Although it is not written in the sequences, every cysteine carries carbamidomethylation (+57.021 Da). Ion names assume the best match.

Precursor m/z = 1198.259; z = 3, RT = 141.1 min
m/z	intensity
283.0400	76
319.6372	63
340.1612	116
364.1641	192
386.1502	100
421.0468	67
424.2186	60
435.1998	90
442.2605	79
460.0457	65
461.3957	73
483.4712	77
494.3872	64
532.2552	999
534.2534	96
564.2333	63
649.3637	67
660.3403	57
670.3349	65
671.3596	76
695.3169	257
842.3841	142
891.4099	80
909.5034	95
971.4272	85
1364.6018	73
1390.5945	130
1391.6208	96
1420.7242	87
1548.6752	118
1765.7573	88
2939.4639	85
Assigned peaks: y3 364.1641, y4 435.1998, y5 532.2552, y6 695.3169, y7 842.3841, y8 971.4272, y12 1390.5945, y14 1548.6752, b6-H2O 660.3403, b13-H2O^2 671.3596, int. PGGQ 340.1612, int. PAGC 386.1502
Putative peptide: SLTQFTKPGGQLTLLEIGCGTGTNFEFYPAGCK
Probability correct: 0.90
Molecular formula: C160H246N40O50S2
Theoretical neutral mass: 3591.7378 Da

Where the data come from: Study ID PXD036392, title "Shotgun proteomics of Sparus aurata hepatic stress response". The sample under study is from Sparus aurata. Sample details: material: liver; trial: net handling; time: 45 days. Proteins were digested with trypsin. These spectra were measured on Q Exactive.